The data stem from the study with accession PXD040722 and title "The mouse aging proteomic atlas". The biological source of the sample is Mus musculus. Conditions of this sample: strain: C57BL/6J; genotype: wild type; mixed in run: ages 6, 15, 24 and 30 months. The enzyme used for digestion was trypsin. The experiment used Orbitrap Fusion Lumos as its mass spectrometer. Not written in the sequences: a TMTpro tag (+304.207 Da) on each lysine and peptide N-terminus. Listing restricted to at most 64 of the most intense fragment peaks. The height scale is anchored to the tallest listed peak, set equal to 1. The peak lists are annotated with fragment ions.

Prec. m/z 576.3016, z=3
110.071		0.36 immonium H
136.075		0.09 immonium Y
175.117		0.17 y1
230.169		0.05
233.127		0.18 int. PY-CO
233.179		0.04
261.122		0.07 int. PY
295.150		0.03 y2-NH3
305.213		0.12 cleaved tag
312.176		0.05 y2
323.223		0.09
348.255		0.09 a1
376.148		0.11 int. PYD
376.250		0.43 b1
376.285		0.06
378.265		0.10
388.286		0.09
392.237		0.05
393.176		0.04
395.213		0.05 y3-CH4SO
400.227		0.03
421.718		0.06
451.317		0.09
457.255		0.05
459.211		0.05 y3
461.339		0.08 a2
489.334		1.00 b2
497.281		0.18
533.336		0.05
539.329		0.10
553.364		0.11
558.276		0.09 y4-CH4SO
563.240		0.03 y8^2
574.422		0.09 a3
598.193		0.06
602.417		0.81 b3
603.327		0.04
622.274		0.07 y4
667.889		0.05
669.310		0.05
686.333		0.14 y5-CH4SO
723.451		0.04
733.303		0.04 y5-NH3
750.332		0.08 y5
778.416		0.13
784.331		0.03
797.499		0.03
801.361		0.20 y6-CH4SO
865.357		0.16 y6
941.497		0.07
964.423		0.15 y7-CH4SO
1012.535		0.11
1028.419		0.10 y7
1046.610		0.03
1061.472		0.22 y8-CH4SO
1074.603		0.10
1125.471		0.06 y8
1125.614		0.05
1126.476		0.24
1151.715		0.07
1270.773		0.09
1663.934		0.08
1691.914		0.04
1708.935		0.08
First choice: ALLPYDQYM(+15.99)HR (99%)
Chemical formula: C72[13C]7H120N18[15N]2O21S; Calculated monoisotopic mass: 1725.8833 Da; Explained intensity: 66%; Backbone bonds with an ion: 10 of 10; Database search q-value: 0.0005; Species: Mus musculus; Neutral mass: 1725.883 Da; Stretches of unproven order: none